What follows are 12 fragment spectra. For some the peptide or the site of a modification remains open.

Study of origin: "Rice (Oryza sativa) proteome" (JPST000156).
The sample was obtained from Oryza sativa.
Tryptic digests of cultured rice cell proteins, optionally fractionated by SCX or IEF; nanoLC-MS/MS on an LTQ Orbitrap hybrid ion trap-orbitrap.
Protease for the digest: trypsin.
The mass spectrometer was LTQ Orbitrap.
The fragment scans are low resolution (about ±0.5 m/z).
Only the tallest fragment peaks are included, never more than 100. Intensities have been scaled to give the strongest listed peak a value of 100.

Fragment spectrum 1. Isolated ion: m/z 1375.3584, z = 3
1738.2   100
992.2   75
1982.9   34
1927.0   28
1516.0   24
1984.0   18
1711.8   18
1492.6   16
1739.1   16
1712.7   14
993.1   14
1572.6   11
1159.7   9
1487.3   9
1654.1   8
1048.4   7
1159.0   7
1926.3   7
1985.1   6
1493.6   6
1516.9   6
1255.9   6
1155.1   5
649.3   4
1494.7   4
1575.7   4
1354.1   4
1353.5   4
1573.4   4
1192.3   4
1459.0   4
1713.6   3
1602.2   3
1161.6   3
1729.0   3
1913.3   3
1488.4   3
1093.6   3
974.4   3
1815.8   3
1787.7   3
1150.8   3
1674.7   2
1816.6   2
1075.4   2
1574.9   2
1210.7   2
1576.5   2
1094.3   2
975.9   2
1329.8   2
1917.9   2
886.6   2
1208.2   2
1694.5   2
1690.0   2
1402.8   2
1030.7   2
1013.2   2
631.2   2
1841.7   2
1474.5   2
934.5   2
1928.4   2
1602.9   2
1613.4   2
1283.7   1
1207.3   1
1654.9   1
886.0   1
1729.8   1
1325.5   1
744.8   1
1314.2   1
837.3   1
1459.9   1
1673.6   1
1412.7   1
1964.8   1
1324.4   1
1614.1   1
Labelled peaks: 649.3 = b5+ | 974.4 = y8+ | 992.2 = y27+++ or y17++ | 1093.6 = b9+ | 1255.9 = y22++ | 1459.0 = y26++ | 1487.3 = y27++ | 1516.0 = y28++ | 1572.6 = y29++ | 1575.7 = b29++ | 1654.1 = y30++ | 1729.0 = y32-H2O++ | 1738.2 = y32++ | 1787.7 = y33++ | 1815.8 = b17+ | 1816.6 = b17+ isotope | 1982.9 = y17+ | 1984.0 = y17+ isotope
Best candidate: WLSYVPAYIGGPLPVTTPLDPPDRPVAYIPENSC(+57.02)DPR via the M+1 peak
P(correct): 85%
Not ruled out: WLSYVPAYIGGPLPVTTPLDPPDRPVAYIPEN(+0.98)SC(+57.02)DPR (5%)
Molecular formula: C190H284N46O55S
Theoretical neutral mass: 4122.0561 Da
Source protein: Acetyl-CoA carboxylase 2 (ACC2, B9FK36)
Species: Oryza sativa

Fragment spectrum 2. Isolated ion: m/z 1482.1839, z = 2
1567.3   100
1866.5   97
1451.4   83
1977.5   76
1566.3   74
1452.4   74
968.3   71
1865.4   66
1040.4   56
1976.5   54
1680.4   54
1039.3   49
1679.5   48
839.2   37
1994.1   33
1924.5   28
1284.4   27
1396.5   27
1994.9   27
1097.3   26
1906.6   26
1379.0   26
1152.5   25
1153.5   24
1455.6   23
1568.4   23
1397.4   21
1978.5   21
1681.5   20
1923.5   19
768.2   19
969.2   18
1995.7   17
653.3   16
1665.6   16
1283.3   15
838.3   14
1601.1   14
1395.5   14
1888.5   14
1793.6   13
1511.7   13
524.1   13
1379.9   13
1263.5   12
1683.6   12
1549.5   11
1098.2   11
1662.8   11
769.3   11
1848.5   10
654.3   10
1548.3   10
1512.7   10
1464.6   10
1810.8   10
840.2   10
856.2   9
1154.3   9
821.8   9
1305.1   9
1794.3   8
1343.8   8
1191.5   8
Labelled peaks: 524.1 = y4+ or b5-H2O+ | 653.3 = y5+ | 768.2 = y6+ or b7-NH3+ | 838.3 = b8-H2O+ | 839.2 = y7+ | 840.2 = y7+ isotope | 856.2 = b8+ | 968.3 = y8+ | 1039.3 = y9+ | 1097.3 = b10+ | 1098.2 = b10+ isotope | 1152.5 = y10+ | 1283.3 = b11+ | 1396.5 = b12+ | 1397.4 = b12+ isotope | 1451.4 = y13+ | 1452.4 = y13+ isotope | 1511.7 = b13+ | 1512.7 = b13+ isotope | 1549.5 = y14-NH3+ | 1566.3 = y14+ | 1665.6 = b15-NH3+ | 1679.5 = y15+ | 1680.4 = y15+ isotope | 1793.6 = b16-NH3+ | 1810.8 = b16+ | 1865.4 = y16+ | 1906.6 = b17-NH3+
Best candidate: IEDAIDQAIQWLDGNQLAEADEFDDK via the M+1 peak
P(correct): 99%
Molecular formula: C128H192N32O49
Theoretical neutral mass: 2961.3516 Da

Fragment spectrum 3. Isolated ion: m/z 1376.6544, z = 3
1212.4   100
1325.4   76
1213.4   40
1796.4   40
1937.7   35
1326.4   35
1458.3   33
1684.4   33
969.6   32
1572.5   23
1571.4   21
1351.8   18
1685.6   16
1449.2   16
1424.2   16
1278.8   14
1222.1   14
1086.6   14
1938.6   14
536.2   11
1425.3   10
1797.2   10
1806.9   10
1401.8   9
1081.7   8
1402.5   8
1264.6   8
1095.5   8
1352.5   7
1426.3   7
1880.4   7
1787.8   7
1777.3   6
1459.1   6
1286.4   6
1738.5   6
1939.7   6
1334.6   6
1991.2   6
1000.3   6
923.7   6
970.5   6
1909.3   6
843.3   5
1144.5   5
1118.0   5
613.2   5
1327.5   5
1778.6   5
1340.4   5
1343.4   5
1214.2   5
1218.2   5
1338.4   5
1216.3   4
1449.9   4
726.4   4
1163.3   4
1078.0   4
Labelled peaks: 536.2 = y4+ | 969.6 = y17++ | 1000.3 = y8+ | 1086.6 = b19-H2O++ or b19-NH3++ | 1095.5 = b19++ | 1163.3 = b21-H2O++ | 1212.4 = y10+ | 1213.4 = y10+ isotope | 1218.2 = b10+ | 1222.1 = b22++ | 1278.8 = b23++ | 1325.4 = y11+ | 1326.4 = y11+ isotope | 1340.4 = y24++ | 1351.8 = b24++ | 1401.8 = b25++ | 1424.2 = y12+ | 1425.3 = y12+ isotope | 1449.2 = b26-H2O++ | 1458.3 = b26++ | 1571.4 = y13+ | 1572.5 = y13+ isotope | 1684.4 = y14+ | 1685.6 = y14+ isotope | 1738.5 = b31++ | 1777.3 = b15+ | 1796.4 = b32++ | 1806.9 = y32++ | 1880.4 = y33++ | 1937.7 = y17+ | 1938.6 = y17+ isotope
Best candidate: YFGFGC(+57.02)EIDEETSNKLEGLPGVLFVLPDSYVDPEYK via the M+1 peak
P(correct): 90%
Molecular formula: C190H276N40O61S
Theoretical neutral mass: 4125.9445 Da

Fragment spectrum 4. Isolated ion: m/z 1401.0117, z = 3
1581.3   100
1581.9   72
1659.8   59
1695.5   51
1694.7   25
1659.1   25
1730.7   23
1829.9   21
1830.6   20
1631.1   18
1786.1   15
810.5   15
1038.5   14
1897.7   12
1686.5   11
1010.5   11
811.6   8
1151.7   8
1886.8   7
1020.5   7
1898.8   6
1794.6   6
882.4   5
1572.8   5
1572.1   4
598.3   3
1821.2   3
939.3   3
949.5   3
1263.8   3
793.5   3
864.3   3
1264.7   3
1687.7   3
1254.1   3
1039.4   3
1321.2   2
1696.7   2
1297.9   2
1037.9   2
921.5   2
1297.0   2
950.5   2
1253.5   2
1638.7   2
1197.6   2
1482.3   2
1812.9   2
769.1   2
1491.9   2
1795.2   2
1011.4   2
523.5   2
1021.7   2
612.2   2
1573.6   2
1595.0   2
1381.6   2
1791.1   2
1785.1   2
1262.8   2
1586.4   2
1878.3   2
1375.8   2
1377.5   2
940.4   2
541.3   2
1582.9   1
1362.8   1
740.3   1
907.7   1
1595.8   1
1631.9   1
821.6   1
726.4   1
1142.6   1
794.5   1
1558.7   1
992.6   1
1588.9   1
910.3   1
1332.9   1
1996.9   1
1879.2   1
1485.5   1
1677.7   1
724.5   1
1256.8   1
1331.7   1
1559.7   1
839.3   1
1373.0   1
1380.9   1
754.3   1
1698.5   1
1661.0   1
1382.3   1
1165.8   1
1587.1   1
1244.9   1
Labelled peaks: 598.3 = y4+ | 810.5 = y6+ | 882.4 = b10+ | 921.5 = b11-H2O+ | 949.5 = y15++ | 1010.5 = y8+ | 1011.4 = y8+ isotope | 1020.5 = b12-H2O+ | 1037.9 = b22++ | 1038.5 = b12+ | 1039.4 = b12+ isotope | 1151.7 = b24++ | 1297.0 = y22++ | 1321.2 = b27++ | 1581.3 = y27++ | 1631.1 = y28++ | 1659.1 = y29++ | 1686.5 = b33-H2O++ or y30-NH3++ | 1694.7 = y30++ | 1695.5 = b33++ | 1730.7 = y31++ | 1786.1 = y32-NH3++ | 1794.6 = y32++ | 1829.9 = y33++ | 1886.8 = y34++ | 1897.7 = y15+ | 1898.8 = y15+ isotope
Best candidate: VGSALIAQAAGVPTLAWSGSHVEVPLEC(+57.02)C(+57.02)LDSIPDEMYR via the M+2 peak
P(correct): 99%
Molecular formula: C183H288N48O59S3
Theoretical neutral mass: 4198.0173 Da
Source protein: Acetyl-CoA carboxylase 2 (ACC2, B9FK36)
Species: Oryza sativa

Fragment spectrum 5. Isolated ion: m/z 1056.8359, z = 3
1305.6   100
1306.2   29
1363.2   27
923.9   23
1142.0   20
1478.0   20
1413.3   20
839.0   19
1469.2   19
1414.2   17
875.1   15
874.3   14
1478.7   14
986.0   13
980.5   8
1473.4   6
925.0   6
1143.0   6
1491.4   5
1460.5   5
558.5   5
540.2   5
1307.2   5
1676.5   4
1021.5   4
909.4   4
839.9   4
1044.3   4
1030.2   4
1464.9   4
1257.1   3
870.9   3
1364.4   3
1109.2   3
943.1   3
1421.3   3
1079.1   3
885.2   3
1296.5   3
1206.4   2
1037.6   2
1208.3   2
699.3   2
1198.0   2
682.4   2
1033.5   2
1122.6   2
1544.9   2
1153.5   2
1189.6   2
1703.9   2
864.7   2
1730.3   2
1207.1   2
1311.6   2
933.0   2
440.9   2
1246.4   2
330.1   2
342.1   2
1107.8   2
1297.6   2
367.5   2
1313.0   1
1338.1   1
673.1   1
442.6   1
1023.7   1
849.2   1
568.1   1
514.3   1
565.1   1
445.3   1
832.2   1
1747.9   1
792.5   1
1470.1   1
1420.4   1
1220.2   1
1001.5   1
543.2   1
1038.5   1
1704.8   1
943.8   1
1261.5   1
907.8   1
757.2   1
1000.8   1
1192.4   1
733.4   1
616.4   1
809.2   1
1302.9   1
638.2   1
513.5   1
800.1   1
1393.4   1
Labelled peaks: 699.3 = y6+ | 839.0 = y14++ | 874.3 = y15++ | 885.2 = b8+ | 923.9 = y16++ | 980.5 = y17++ | 986.0 = y25+++ | 1030.2 = b9-H2O+ | 1142.0 = y19++ | 1206.4 = y20++ | 1208.3 = b10+ | 1257.1 = y21++ | 1296.5 = y22-H2O++ | 1305.6 = y22++ | 1363.2 = y23++ | 1413.3 = y24++ | 1469.2 = y25-H2O++ or y25-NH3++ | 1478.0 = y25++ | 1491.4 = b13+ | 1676.5 = y14+
Best candidate: VIETDPTEYC(+57.02)IVAPDTEIFC(+57.02)DGEPIKR via the M+1 peak
P(correct): 99%
Molecular formula: C138H215N33O48S2
Theoretical neutral mass: 3166.4839 Da
Source protein: Cell division cycle protein 48 homolog (OsJ_31677, A0A8J8YN06)
Species: Oryza sativa

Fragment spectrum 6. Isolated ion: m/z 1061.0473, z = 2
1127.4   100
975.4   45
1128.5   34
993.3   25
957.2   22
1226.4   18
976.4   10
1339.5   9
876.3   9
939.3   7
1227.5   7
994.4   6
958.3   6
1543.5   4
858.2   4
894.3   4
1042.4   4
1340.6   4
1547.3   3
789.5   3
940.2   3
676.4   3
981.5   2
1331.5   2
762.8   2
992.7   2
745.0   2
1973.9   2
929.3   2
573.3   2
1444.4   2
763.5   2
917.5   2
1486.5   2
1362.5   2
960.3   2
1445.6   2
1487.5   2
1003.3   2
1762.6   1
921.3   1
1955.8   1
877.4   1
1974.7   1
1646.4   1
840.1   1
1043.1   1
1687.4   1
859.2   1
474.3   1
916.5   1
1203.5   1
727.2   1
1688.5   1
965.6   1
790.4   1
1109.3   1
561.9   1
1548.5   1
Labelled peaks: 676.4 = y6+ | 763.5 = y14-H2O++ | 789.5 = y7+ | 790.4 = y7+ isotope | 876.3 = b11-H2O+ | 877.4 = b11-H2O+ isotope | 894.3 = b11+ | 975.4 = b12-H2O+ | 976.4 = b12-H2O+ isotope | 993.3 = b12+ | 994.4 = b12+ isotope | 1127.4 = y10+ | 1128.5 = y10+ isotope | 1203.5 = b14+ | 1226.4 = y11+ | 1227.5 = y11+ isotope | 1331.5 = b15+ | 1339.5 = y12+ | 1340.6 = y12+ isotope | 1444.4 = b16+ | 1445.6 = b16+ isotope | 1973.9 = b21+ | 1974.7 = b21+ isotope
Best candidate: GGSSGSGSGFLVPLQLSDDLVK via the M+1 peak
P(correct): 99%
Molecular formula: C92H150N24O33
Theoretical neutral mass: 2119.0797 Da

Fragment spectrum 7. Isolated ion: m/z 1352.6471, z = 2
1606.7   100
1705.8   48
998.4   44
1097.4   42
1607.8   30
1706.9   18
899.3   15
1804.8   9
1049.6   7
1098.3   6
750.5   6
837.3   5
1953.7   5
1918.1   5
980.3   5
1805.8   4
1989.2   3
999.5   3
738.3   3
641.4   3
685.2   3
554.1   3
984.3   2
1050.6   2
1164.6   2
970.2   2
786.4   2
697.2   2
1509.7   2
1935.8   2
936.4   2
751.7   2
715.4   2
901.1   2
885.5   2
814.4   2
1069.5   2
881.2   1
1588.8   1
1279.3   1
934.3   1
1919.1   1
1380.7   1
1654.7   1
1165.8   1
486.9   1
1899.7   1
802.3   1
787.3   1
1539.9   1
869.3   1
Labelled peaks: 554.1 = y4+ | 697.2 = b6-NH3+ | 750.5 = y6+ | 751.7 = y6+ isotope | 1049.6 = y9+ | 1050.6 = y9+ isotope | 1164.6 = y10+ | 1509.7 = y13+ | 1606.7 = y14+ | 1607.8 = y14+ isotope | 1705.8 = y15+ | 1706.9 = y15+ isotope | 1804.8 = y16+ | 1805.8 = y16+ isotope | 1918.1 = y17+ | 1919.1 = y17+ isotope | 1989.2 = y18+
Best candidate: C(+57.02)PVEEVALVVPETDDPTTPVMTFR via the M+2 peak
P(correct): 90%
Molecular formula: C118H188N28O40S2
Theoretical neutral mass: 2701.2979 Da

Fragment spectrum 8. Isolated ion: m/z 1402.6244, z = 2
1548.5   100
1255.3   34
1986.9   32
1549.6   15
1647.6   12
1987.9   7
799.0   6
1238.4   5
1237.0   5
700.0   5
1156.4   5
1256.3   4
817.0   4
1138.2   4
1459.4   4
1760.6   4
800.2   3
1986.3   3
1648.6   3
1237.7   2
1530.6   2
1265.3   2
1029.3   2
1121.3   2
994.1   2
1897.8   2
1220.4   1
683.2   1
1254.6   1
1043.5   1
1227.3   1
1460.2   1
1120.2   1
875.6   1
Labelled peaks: 700.0 = b6-H2O+ | 799.0 = b7-H2O+ | 817.0 = b7+ | 1138.2 = b10-H2O+ | 1156.4 = b10+ | 1238.4 = b11-NH3+ | 1255.3 = b11+ | 1256.3 = b11+ isotope | 1265.3 = y11+ | 1530.6 = y14-H2O+ | 1548.5 = y14+ | 1549.6 = y14+ isotope | 1647.6 = y15+ | 1648.6 = y15+ isotope | 1760.6 = y16+ | 1986.9 = y18+ | 1987.9 = y18+ isotope
Best candidate: EENDDDVPELVPGENFEEVAQETKA via the M+1 peak
P(correct): 90%
Molecular formula: C118H179N29O50
Theoretical neutral mass: 2802.2356 Da

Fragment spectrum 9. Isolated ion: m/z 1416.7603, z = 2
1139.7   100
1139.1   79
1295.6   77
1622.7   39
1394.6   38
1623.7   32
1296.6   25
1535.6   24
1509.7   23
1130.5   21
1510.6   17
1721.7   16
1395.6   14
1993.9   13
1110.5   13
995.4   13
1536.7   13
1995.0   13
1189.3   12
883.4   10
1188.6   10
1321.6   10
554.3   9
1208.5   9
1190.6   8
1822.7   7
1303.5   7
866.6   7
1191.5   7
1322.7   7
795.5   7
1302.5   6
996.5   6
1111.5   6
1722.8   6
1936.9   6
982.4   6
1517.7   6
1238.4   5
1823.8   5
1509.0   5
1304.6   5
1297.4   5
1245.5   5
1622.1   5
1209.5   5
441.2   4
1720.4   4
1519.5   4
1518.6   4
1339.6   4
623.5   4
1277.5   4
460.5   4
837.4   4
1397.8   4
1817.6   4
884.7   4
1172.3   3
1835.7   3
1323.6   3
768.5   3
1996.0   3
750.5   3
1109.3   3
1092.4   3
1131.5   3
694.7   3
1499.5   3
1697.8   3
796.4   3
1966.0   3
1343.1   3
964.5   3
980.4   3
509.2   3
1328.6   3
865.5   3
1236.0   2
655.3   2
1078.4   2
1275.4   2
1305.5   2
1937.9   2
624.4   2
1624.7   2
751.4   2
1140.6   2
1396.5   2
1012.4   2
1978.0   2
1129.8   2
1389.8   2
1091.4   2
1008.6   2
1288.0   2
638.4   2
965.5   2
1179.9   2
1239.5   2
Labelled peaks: 554.3 = b5+ | 750.5 = b7+ | 795.5 = y7+ | 796.4 = y7+ isotope | 837.4 = b8+ | 980.4 = a10+ | 995.4 = y9+ | 996.5 = y9+ isotope | 1110.5 = y10+ | 1111.5 = y10+ isotope | 1130.5 = y22-H2O++ or y22-NH3++ | 1139.1 = y22++ | 1188.6 = y23++ | 1190.6 = b12-H2O+ | 1208.5 = b12+ | 1209.5 = b12+ isotope | 1238.4 = y11+ | 1239.5 = y11+ isotope | 1277.5 = y12-H2O+ | 1295.6 = y12+ | 1296.6 = y12+ isotope | 1302.5 = y25++ | 1321.6 = b13+ | 1322.7 = b13+ isotope | 1394.6 = y13+ | 1395.6 = y13+ isotope | 1509.7 = y14+ | 1510.6 = y14+ isotope | 1517.7 = b15-H2O+ | 1518.6 = b15-H2O+ isotope | 1535.6 = b15+ | 1536.7 = b15+ isotope | 1622.7 = y15+ | 1623.7 = y15+ isotope | 1721.7 = y16+ | 1722.8 = y16+ isotope | 1822.7 = y17+ | 1823.8 = y17+ isotope | 1993.9 = y19+ | 1995.0 = y19+ isotope
Best candidate: LLDLVPVSGNTVLDVGQDEATAYSLLK via the M+2 peak
P(correct): 99%
Molecular formula: C126H208N30O43
Theoretical neutral mass: 2829.5012 Da
Source protein: Acetyl-CoA carboxylase 2 (ACC2, B9FK36)
Species: Oryza sativa

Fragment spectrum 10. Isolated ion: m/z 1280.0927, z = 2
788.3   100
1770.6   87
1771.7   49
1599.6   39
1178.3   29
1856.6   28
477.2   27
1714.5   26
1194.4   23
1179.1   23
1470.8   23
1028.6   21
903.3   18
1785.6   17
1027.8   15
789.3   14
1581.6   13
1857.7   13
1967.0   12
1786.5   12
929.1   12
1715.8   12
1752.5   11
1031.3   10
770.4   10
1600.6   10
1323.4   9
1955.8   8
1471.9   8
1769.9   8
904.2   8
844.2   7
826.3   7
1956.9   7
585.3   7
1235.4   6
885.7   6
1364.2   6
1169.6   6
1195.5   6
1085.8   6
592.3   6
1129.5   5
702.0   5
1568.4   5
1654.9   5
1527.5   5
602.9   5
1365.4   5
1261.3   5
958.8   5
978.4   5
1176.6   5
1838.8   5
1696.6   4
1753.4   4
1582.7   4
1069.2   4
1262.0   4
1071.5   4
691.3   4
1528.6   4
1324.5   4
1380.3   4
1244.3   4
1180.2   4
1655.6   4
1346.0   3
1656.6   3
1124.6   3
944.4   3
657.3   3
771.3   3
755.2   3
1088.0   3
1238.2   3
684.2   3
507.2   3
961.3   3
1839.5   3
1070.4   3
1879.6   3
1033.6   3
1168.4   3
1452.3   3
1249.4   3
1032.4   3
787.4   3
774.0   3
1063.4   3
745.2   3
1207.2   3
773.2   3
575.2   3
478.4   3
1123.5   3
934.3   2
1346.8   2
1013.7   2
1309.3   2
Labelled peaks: 477.2 = y5+ | 478.4 = y5+ isotope | 592.3 = y6+ | 684.2 = b7-H2O+ | 691.3 = y7+ | 745.2 = a8+ | 755.2 = b8-H2O+ | 773.2 = b8+ | 788.3 = y8+ | 789.3 = y8+ isotope | 826.3 = b9-H2O+ | 844.2 = b9+ | 903.3 = y9+ | 904.2 = y9+ isotope | 929.1 = y17++ | 978.4 = y18++ | 1027.8 = y19++ | 1031.3 = y10+ | 1032.4 = y10+ isotope | 1178.3 = y22++ | 1194.4 = y11+ | 1195.5 = y11+ isotope | 1235.4 = b12+ | 1323.4 = y12+ | 1324.5 = y12+ isotope | 1470.8 = y13+ | 1471.9 = y13+ isotope | 1527.5 = b14+ | 1528.6 = b14+ isotope | 1581.6 = y14-H2O+ | 1599.6 = y14+ | 1600.6 = y14+ isotope | 1655.6 = b15+ | 1656.6 = b15+ isotope | 1696.6 = y15-H2O+ | 1714.5 = y15+ | 1752.5 = b16-H2O+ | 1753.4 = b16-H2O+ isotope | 1770.6 = b16+ | 1771.7 = b16+ isotope | 1785.6 = y16+ | 1786.5 = y16+ isotope | 1838.8 = y17-H2O+ | 1856.6 = y17+ | 1857.7 = y17+ isotope | 1955.8 = y18+ | 1956.9 = y18+ isotope
Best candidate: SDVSDVVAADEFEYKDPVDGSVSK via the M+1 peak
P(correct): 99%
Molecular formula: C110H168N26O44
Theoretical neutral mass: 2557.1708 Da

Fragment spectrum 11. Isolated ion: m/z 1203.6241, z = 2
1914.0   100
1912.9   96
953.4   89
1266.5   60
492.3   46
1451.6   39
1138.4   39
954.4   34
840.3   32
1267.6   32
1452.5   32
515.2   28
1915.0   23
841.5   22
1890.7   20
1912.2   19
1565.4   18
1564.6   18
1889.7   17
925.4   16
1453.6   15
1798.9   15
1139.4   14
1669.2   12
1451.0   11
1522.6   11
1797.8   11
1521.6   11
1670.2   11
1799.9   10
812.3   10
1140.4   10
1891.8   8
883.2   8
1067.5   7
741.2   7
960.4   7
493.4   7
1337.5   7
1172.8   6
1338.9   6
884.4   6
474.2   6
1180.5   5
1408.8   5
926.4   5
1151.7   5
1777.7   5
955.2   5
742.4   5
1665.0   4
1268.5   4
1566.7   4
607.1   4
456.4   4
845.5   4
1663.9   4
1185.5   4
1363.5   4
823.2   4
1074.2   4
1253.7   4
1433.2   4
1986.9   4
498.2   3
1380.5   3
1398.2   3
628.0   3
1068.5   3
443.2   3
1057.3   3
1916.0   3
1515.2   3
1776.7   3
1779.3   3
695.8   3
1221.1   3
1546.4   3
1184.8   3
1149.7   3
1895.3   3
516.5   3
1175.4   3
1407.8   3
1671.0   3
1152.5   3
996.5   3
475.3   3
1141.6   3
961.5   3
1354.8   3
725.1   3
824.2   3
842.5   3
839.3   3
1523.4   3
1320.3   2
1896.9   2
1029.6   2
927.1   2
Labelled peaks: 474.2 = y4-H2O+ | 492.3 = y4+ | 493.4 = y4+ isotope | 498.2 = b4-NH3+ | 515.2 = b4+ | 607.1 = y5+ | 628.0 = b5+ | 741.2 = b6+ | 812.3 = a7+ | 840.3 = b7+ | 841.5 = b7+ isotope | 883.2 = y7+ | 884.4 = y7+ isotope | 925.4 = a8+ | 953.4 = b8+ | 954.4 = b8+ isotope | 996.5 = y8+ | 1067.5 = y9+ | 1068.5 = y9+ isotope | 1138.4 = y10+ | 1139.4 = y10+ isotope | 1151.7 = b10+ | 1266.5 = b11+ | 1267.6 = b11+ isotope | 1451.6 = y13+ | 1452.5 = y13+ isotope | 1521.6 = b14+ | 1522.6 = b14+ isotope | 1564.6 = y14+ | 1565.4 = y14+ isotope | 1663.9 = y15+ | 1665.0 = y15+ isotope | 1797.8 = b16+ | 1798.9 = b16+ isotope | 1889.7 = y17+ | 1890.7 = y17+ isotope | 1912.9 = b17+ | 1914.0 = b17+ isotope | 1986.9 = y18-H2O+
Best candidate: RDQDLLVLPTDAALFEDPTFK via the M+2 peak
P(correct): 99%
Molecular formula: C109H170N26O35
Theoretical neutral mass: 2403.2322 Da
Source protein: Probable L-ascorbate peroxidase 7, chloroplastic (APX7, Q7XJ02)
Species: Oryza sativa

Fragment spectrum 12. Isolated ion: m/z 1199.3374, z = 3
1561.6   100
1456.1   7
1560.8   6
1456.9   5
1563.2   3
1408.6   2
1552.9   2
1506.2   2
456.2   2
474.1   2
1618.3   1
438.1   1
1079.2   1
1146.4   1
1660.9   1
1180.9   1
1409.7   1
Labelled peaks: 1408.6 = y13+ | 1409.7 = y13+ isotope | 1456.1 = y29++ | 1506.2 = b30++ | 1561.6 = y31++ | 1563.2 = b31++
Best candidate: SATTLPIPAITVINGGTHAGNSLPIQEIMILPVGAK via the M+1 peak
P(correct): 40%
Not ruled out: SATTLPIPAITVIN(+0.98)GGTHAGNSLPIQEIMILPVGAK (10%)